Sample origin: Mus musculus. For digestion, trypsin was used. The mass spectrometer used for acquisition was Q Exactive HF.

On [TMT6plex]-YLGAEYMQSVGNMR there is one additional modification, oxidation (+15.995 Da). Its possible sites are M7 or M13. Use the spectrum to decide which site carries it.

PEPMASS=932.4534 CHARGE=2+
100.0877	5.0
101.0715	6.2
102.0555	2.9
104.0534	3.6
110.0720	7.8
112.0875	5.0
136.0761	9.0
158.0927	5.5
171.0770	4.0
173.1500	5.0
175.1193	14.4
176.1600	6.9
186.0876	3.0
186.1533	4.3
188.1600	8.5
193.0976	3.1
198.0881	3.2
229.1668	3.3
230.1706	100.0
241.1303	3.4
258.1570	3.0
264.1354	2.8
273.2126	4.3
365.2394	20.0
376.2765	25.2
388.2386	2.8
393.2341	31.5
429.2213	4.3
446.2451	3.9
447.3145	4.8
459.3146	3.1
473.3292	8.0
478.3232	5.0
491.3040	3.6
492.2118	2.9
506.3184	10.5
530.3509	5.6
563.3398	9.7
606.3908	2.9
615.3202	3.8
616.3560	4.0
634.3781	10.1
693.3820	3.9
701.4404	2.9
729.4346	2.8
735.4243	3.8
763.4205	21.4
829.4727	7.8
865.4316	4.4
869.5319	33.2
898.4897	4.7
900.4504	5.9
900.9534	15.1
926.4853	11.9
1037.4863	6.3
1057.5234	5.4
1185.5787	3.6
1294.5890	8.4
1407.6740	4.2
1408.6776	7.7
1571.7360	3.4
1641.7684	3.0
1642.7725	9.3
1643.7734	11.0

The answer is M13, corresponding to [TMT6plex]-YLGAEYMQSVGNM[Oxidation]R. b7 at 1057.5234 and b8 at 1185.5787: consistent with M13, not with M7.

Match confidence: very likely, 95%
Annotation:
101.07  Imm-Q
102.06  Imm-E
104.05  Imm-M
112.09  Imm-R-NH3
136.08  Imm-Y
158.09  y1-NH3
175.12  y1
230.17  tag ion
258.16  y2-CH4SO
365.24  a1
393.23  b1
429.22  y4-CH4SO
478.32  a2
506.32  b2
563.34  b3
615.32  y6-CH4SO
634.38  b4
735.42  a5
763.42  b5
898.49  a6
900.45  precursor-CH4SO^2+
926.49  b6
1037.49  y9-CH4SO
1057.52  b7
1185.58  b8
1294.59  y12-CH4SO
1407.67  y13-CH4SO